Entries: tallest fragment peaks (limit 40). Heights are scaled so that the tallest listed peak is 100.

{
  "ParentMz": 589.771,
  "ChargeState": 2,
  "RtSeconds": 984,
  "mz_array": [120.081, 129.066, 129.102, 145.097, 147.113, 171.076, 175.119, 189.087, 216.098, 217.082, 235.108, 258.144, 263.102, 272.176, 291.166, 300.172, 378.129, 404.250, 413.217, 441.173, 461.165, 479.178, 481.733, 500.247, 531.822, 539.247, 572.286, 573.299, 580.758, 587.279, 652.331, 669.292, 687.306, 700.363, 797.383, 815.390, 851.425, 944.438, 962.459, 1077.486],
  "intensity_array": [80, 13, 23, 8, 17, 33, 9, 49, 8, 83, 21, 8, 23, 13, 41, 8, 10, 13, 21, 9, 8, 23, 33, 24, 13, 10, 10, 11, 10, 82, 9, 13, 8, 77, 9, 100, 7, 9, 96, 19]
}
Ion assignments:
147.113 → y1 +K
413.217 → y3 +HE
500.247 → y4 +S
587.279 → y5 +S
700.363 → y6 +L
815.390 → y7 +D
962.459 → y8 +F
481.733 → y8(2+)
1077.486 → y9 +D
539.247 → y9(2+)
217.082 → b2 +TD
479.178 → b4 +FD
129.102 → y1-H2O
258.144 → y2-H2O
797.383 → y7-H2O
461.165 → b4-H2O
189.087 → a2
235.108 → int(DF-CO)
263.102 → int(DF)
378.129 → int(DFD)
441.173 → int(SSHE)
120.081 → Imm-F
Best candidate: TDFDLSSHEK
Estimated probability: 0.99
Molecular formula: C50H75N13O20
Matched intensity: 78%
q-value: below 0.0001
From protein: Glycine--tRNA ligase (glyQS, F0RFH7)
Residues: 340-349
Measured neutral mass: 1177.527 Da

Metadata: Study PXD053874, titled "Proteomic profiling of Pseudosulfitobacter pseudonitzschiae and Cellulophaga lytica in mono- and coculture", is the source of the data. The study's record names Cellulophaga lytica and Pseudosulfitobacter pseudonitzschiae. Recorded for this sample: material: cells from agar colonies; medium: RMAR agar (1.2% agar). Proteins were subjected to digestion with trypsin. Spectra from Orbitrap Exploris 480, fragmentation method HCD.